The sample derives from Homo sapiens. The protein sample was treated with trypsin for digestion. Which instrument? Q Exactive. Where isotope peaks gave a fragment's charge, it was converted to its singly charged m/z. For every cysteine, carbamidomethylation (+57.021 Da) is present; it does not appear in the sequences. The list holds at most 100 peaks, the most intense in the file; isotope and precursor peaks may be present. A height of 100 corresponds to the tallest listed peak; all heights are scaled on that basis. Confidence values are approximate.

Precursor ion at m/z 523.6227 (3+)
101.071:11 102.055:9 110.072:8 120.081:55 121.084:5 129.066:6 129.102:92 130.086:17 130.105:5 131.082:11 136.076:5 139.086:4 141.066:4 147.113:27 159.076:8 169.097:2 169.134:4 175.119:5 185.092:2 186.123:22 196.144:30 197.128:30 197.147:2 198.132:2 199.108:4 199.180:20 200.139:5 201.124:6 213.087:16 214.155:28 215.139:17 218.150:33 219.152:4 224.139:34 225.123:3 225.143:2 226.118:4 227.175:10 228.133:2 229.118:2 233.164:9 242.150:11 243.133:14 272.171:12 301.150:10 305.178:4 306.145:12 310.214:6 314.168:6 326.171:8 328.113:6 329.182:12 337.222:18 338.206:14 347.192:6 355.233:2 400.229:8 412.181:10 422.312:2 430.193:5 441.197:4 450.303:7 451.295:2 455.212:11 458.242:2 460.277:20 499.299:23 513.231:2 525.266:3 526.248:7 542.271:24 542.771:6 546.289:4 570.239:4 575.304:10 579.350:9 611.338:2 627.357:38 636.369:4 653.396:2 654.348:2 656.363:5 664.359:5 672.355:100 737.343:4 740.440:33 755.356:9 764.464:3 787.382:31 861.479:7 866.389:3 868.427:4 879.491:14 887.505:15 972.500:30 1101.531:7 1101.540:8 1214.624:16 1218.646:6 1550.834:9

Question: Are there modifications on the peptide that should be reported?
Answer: Negative.

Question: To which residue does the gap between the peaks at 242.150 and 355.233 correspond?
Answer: It works out to 113.083, which fits leucine or isoleucine (L/I) (residue mass 113.084).

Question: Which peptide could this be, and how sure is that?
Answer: QLILEGKDPDLEAK
Match confidence: very strong

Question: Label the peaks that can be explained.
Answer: 101.071 (a1+), 102.055 (E immonium), 129.102 (y1-H2O+), 130.086 (y1-NH3+), 130.105 (y1-H2O+ isotope), 147.113 (y1+), 185.092 (int. DP-CO), 186.123 (int. GK), 199.180 (int. LI-CO), 200.139 (y2-H2O+), 201.124 (y2-NH3+), 213.087 (int. DP), 214.155 (a2+), 215.139 (int. LE-CO), 218.150 (y2+), 219.152 (y2+ isotope), 224.139 (b2-H2O+), 225.123 (b2-NH3+), 225.143 (b2-H2O+ isotope), 227.175 (int. LI), 229.118 (int. DL), 242.150 (b2+), 243.133 (int. LE), 301.150 (int. GKD), 314.168 (int. LEA), 326.171 (int. PDL), 328.113 (int. DPD), 329.182 (y3-H2O+), 337.222 (b3-H2O+), 338.206 (b3-NH3+), 347.192 (y3+), 355.233 (b3+), 430.193 (int. EGKD), 441.197 (int. DPDL), 450.303 (b4-H2O+), 451.295 (b4-NH3+), 455.212 (int. PDLE), 458.242 (y8++), 460.277 (y4+), 526.248 (int. PDLEA), 542.271 (y10-H2O++), 542.771 (y10-H2O++ isotope), 546.289 (b10-H2O++), 575.304 (y5+), 579.350 (b5-H2O+), 636.369 (b6-H2O+), 654.348 (y6-H2O+), 664.359 (y12++), 672.355 (y6+), 764.464 (b7-H2O+), 787.382 (y7+), 879.491 (b8-H2O+), 972.500 (y9+), 1101.540 (y10+), 1214.624 (y11+)

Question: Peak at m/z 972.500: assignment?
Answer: The ion observed at m/z 972.500 is y9+. It represents the last 9 residues (GKDPDLEAK), charge 1+.

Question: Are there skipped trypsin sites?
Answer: Cleavage did not occur after K7; the total is 1.